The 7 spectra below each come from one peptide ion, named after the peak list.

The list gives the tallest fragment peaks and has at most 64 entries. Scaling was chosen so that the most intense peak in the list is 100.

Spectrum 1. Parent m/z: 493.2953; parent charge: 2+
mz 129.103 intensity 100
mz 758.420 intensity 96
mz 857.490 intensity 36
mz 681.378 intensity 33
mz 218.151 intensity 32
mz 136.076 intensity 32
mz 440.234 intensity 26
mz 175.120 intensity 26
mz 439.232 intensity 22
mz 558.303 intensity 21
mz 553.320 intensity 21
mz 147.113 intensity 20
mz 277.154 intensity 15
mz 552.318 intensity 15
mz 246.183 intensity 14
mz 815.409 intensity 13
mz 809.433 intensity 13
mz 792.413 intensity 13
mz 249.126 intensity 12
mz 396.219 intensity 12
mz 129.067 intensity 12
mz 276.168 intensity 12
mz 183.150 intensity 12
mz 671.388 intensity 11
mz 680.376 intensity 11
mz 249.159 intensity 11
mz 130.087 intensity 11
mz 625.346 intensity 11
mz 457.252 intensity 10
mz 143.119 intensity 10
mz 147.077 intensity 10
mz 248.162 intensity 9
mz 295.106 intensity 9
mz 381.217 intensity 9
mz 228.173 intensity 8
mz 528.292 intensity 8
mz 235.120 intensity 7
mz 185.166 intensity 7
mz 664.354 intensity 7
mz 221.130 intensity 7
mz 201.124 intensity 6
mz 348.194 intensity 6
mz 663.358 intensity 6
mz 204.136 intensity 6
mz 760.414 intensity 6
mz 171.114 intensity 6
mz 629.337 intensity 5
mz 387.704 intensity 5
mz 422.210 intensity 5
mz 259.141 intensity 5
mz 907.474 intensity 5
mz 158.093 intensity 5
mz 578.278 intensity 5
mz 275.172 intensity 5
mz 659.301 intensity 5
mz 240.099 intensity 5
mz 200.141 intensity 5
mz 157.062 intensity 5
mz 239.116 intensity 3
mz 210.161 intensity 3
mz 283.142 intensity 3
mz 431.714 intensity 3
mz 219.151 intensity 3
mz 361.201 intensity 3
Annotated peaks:
* 158.093 = y1-NH3
* 175.120 = y1
* 210.161 = b2-H2O
* 228.173 = b2
* 283.142 = int(GPQ)
* 457.252 = y4
* 558.303 = y5
* 671.388 = y6
* 758.420 = y7
* 857.490 = y8
Proposed peptide: KVSITGPQR (prob. 0.99)
Error: +4.5 ppm; Neutral mass: 984.576 Da

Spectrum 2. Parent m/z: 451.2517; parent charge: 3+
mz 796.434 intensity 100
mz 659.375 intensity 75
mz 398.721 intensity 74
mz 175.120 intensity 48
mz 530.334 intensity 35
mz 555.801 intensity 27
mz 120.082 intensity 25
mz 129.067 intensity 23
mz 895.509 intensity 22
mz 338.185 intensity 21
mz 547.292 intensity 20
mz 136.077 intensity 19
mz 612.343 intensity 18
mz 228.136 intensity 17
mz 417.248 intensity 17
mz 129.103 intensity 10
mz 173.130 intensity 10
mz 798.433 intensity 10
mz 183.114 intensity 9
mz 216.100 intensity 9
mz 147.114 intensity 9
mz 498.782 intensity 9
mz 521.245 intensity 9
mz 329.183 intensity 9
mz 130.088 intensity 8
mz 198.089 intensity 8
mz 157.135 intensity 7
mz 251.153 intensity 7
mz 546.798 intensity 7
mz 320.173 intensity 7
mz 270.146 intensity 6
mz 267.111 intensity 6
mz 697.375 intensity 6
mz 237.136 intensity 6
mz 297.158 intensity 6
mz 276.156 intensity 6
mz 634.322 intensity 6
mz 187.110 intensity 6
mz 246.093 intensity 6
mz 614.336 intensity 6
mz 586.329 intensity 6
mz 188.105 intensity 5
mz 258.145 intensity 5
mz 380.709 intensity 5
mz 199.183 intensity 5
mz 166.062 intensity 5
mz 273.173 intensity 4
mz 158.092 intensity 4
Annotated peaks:
* 129.067 = b2
* 158.092 = y1-NH3
* 175.120 = y1
* 188.105 = int(NT-CO)
* 198.089 = int(NT-H2O)
* 216.100 = int(NT)
* 228.136 = int(LN)
* 237.136 = int(VH)
* 267.111 = int(HE)
* 329.183 = int(LNT)
* 338.185 = b4-H2O
* 398.721 = y6^2
* 417.248 = y3
* 498.782 = y8^2
* 530.334 = y4
* 546.798 = y9-H2O^2
* 547.292 = y9-NH3^2
* 555.801 = y9^2
* 612.343 = y10^2
* 659.375 = y5
* 796.434 = y6
* 895.509 = y7
Proposed peptide: GALNTVHEILER (prob. 0.99)
Error: +5.7 ppm; Neutral mass: 1350.733 Da

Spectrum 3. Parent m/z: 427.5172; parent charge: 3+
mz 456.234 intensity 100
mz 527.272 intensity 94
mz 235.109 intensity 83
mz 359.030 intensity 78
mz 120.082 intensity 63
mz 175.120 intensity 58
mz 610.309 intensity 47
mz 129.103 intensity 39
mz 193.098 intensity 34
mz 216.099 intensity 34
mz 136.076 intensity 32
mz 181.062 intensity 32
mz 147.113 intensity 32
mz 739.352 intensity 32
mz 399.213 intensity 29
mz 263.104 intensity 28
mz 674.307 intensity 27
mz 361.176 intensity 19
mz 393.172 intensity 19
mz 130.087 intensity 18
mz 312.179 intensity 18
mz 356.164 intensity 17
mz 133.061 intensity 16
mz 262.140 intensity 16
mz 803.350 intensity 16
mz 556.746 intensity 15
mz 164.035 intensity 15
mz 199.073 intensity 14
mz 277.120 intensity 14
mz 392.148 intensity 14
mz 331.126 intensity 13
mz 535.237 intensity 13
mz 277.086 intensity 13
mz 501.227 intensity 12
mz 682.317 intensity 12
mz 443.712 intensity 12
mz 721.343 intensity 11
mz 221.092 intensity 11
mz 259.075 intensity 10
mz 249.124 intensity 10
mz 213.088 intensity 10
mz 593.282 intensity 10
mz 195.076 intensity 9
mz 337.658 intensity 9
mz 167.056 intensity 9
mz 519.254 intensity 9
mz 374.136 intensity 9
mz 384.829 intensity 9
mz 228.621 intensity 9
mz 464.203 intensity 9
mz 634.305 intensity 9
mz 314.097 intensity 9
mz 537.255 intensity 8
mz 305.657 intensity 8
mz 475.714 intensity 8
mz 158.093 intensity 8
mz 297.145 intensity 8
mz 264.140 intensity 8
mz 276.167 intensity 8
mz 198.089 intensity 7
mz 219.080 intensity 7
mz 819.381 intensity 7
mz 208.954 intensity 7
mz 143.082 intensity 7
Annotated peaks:
* 120.082 = immonium F
* 158.093 = y1-NH3
* 175.120 = y1
* 198.089 = b2-H2O
* 199.073 = b2-NH3
* 216.099 = b2
* 228.621 = y4^2
* 264.140 = y5^2
* 305.657 = y6-CH4SO^2
* 312.179 = y2
* 314.097 = b3-NH3
* 331.126 = b3
* 337.658 = y6^2
* 374.136 = int(DFE-H2O)
* 392.148 = int(DFE)
* 393.172 = y7-H2O^2
* 399.213 = y3
* 443.712 = y8-CH4SO^2
* 456.234 = y4
* 475.714 = y8^2
* 527.272 = y5
* 610.309 = y6-CH4SO
* 674.307 = y6
* 739.352 = y7-CH4SO
* 803.350 = y7
Proposed peptide: SQDFEM[Oxidation]AGSHR (prob. 0.99)
Error: +3.6 ppm; Neutral mass: 1279.530 Da

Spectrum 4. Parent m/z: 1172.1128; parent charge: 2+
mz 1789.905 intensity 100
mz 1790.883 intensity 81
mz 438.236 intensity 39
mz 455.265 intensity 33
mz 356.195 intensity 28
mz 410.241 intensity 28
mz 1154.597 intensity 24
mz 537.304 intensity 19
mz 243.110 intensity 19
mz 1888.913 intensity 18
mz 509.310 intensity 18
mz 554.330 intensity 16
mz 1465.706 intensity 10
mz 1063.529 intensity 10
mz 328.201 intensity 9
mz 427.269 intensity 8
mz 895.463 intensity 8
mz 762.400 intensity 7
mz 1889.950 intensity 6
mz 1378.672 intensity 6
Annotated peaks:
* 243.110 = b3
* 328.201 = a4
* 356.195 = b4
* 410.241 = int(VVPN)
* 427.269 = a5
* 438.236 = b5-NH3
* 455.265 = b5
* 537.304 = b6-NH3
* 554.330 = b6
* 762.400 = y8
* 1063.529 = y11
* 1378.672 = y14
* 1465.706 = y15
* 1789.905 = y18
Proposed peptide: AGNLVVPNLSSEVSDVTSSSGPVK (prob. 0.90)
Error: +6.2 ppm; Neutral mass: 2342.211 Da

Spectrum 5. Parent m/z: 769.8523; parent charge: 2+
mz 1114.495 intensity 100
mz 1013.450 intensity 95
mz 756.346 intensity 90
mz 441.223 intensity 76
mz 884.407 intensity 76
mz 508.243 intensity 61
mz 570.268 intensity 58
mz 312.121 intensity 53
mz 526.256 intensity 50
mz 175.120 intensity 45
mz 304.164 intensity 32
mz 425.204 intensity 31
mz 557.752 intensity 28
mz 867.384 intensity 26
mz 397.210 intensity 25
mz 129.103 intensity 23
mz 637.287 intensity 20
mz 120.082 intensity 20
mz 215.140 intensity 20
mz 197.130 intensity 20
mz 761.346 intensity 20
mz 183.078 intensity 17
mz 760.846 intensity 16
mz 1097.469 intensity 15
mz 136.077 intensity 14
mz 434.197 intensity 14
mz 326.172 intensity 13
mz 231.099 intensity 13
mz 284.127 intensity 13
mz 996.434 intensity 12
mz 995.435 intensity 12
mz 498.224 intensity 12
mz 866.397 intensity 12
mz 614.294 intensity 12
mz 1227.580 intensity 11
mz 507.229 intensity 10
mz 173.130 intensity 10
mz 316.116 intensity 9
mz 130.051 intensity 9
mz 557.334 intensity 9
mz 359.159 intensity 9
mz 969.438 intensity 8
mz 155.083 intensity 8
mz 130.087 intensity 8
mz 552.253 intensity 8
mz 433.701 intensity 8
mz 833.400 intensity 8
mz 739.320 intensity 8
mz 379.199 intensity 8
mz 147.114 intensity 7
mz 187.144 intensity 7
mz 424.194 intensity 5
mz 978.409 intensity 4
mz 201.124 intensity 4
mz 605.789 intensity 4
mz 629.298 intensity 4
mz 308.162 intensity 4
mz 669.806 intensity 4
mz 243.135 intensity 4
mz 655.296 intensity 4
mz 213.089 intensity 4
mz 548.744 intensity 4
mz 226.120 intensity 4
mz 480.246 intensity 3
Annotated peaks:
* 155.083 = a2
* 175.120 = y1
* 183.078 = b2
* 187.144 = int(LT-CO)
* 197.130 = int(LT-H2O)
* 213.089 = int(TE-H2O)
* 215.140 = int(LT)
* 231.099 = int(TE)
* 243.135 = int(EL)
* 284.127 = a3
* 304.164 = y2
* 312.121 = b3
* 359.159 = int(TEQ)
* 397.210 = a4
* 424.194 = y3-NH3
* 425.204 = b4
* 433.701 = y6-H2O^2
* 434.197 = y6-NH3^2
* 441.223 = y3
* 498.224 = y7-H2O^2
* 507.229 = y7^2
* 508.243 = b5-H2O
* 526.256 = b5
* 548.744 = y8-H2O^2
* 552.253 = y4-H2O
* 557.752 = y8^2
* 570.268 = y4
* 614.294 = y9^2
* 637.287 = b6-H2O
* 655.296 = b6
* 669.806 = y10-H2O^2
* 739.320 = y5-NH3
* 756.346 = y5
* 760.846 = precursor-H2O^2
* 761.346 = precursor-NH3^2
* 866.397 = y6-H2O
* 867.384 = y6-NH3
* 884.407 = y6
* 969.438 = b8
* 995.435 = y7-H2O
* 996.434 = y7-H2O 13C
* 1013.450 = y7
* 1097.469 = y8-NH3
* 1114.495 = y8
* 1227.580 = y9
Proposed peptide: [Gln->pyro-Glu]-QAELTEQWEHER (prob. 0.99)
Error: +6.7 ppm; Neutral mass: 1537.690 Da

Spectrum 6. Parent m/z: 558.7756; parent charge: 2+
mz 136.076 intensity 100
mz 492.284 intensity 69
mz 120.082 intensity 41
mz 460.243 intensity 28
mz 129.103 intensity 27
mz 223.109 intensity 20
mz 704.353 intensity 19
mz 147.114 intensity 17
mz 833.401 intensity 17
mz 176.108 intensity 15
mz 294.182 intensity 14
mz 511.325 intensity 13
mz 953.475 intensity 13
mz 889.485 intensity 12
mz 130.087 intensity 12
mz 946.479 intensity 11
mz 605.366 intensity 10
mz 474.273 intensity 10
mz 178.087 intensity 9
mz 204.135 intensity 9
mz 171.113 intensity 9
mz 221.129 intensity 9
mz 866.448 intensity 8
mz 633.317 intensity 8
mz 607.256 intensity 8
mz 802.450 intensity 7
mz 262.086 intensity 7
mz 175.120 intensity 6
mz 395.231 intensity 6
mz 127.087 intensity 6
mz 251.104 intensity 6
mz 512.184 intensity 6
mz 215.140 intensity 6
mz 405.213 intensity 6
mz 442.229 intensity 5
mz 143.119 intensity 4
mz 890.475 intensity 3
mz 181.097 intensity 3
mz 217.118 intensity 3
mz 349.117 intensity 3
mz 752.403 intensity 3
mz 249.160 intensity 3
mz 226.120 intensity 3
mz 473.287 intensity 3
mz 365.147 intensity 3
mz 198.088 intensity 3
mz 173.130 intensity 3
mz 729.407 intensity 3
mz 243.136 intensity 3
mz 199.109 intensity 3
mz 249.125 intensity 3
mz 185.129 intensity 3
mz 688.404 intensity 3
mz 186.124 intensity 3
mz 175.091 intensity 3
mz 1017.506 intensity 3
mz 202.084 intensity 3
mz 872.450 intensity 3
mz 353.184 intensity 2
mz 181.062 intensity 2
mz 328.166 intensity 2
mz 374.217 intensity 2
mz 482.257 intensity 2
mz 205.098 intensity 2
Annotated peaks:
* 120.082 = immonium F
* 129.103 = y1-H2O
* 130.087 = y1-NH3
* 136.076 = immonium Y
* 147.114 = y1
* 171.113 = int(PT-CO)
* 181.097 = int(PT-H2O)
* 199.109 = int(PT)
* 202.084 = int(SN)
* 221.129 = int(TF-CO)
* 223.109 = a2
* 249.125 = int(TF)
* 251.104 = b2
* 262.086 = int(NM[Oxidation])
* 294.182 = y2
* 349.117 = int(SNM[Oxidation])
* 365.147 = b3
* 395.231 = y3
* 474.273 = y4-H2O
* 492.284 = y4
* 512.184 = b4
* 605.366 = y5
* 607.256 = b5-H2O
* 688.404 = y6-CH4SO
* 752.403 = y6
* 802.450 = y7-CH4SO
* 866.448 = y7
* 889.485 = y8-CH4SO
* 953.475 = y8
Proposed peptide: YSNM[Oxidation]IPTFK (prob. 0.99)
Error: +4.0 ppm; Neutral mass: 1115.537 Da

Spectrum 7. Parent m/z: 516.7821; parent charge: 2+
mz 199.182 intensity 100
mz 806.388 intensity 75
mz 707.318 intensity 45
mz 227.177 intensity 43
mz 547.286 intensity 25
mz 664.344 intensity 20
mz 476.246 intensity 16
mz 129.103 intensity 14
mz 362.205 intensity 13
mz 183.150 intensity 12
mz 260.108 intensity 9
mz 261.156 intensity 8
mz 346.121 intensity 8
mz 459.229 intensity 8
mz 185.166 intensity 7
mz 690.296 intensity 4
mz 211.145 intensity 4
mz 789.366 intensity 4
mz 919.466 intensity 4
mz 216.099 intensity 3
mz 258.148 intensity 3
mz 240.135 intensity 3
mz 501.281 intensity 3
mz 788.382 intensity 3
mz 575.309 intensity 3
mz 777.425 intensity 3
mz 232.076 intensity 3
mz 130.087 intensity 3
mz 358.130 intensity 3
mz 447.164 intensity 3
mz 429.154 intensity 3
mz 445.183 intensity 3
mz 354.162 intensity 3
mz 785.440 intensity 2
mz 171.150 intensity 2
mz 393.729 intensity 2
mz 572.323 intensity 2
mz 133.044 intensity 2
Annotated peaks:
* 129.103 = y1-H2O
* 130.087 = y1-NH3
* 133.044 = immonium C(cam)
* 199.182 = a2
* 216.099 = int(NT)
* 227.177 = b2
* 232.076 = int(C[Carbamidomethyl]A)
* 260.108 = int(VC[Carbamidomethyl])
* 261.156 = y2
* 346.121 = int(C[Carbamidomethyl]AN)
* 354.162 = y6^2
* 362.205 = y3
* 447.164 = int(C[Carbamidomethyl]ANT)
* 476.246 = y4
* 547.286 = y5
* 690.296 = y6-NH3
* 707.318 = y6
* 788.382 = y7-H2O
* 789.366 = y7-NH3
* 806.388 = y7
* 919.466 = y8
Proposed peptide: LIVC[Carbamidomethyl]ANTNK (prob. 0.99)
Error: +6.1 ppm; Neutral mass: 1031.550 Da

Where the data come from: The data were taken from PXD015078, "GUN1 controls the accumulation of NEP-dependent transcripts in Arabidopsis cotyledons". Sampled organism(s): Arabidopsis thaliana. Soluble protein extracts from 6-day-old seedlings grown on plates with or without the plastid translation inhibitor lincomycin were analysed by DDA proteomics to find chloroplast transit peptide fragments. Wild type and gun1 mutants were compared; the runs here are wild type (Col-0) only. Proteins were digested with trypsin. Spectra were acquired on Q Exactive.